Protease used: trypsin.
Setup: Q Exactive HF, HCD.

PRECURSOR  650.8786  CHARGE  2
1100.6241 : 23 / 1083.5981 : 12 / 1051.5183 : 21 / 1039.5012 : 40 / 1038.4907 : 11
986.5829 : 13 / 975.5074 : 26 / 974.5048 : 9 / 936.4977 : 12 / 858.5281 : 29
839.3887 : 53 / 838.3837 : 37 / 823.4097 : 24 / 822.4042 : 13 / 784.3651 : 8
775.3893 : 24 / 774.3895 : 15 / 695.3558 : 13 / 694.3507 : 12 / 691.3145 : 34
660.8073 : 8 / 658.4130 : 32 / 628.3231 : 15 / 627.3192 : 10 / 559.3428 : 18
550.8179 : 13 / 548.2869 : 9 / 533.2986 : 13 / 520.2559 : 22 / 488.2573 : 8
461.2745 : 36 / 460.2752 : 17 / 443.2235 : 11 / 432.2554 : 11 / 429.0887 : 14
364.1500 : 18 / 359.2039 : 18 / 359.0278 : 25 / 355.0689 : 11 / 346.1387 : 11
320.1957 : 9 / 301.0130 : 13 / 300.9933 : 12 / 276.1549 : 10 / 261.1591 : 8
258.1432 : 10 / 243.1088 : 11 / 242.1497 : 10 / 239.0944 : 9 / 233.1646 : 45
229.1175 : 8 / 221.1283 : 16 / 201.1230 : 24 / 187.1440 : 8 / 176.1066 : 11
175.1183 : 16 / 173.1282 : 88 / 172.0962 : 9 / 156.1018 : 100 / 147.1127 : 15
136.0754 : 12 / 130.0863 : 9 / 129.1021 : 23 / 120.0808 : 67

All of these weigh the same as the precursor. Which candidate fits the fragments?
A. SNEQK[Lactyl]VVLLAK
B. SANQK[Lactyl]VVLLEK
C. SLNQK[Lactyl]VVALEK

It is C, SLNQK[Lactyl]VVALEK.

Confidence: 90%
Annotation:
| m/z | ion |
|---|---|
| 147.1127 | y1 |
| 276.1549 | y2 |
| 460.2752 | y4 |
| 559.3428 | y5 |
| 658.4130 | y6 |
| 858.5281 | y7 |
| 986.5829 | y8 |
| 1100.6241 | y9 |
| 550.8179 | y9 2+ |
| 201.1230 | b2 |
| 443.2235 | b4 |
| 129.1021 | y1-H2O |
| 130.0863 | y1-NH3 |
| 258.1432 | y2-H2O |
| 1083.5981 | y9-NH3 |
| 173.1282 | a2 |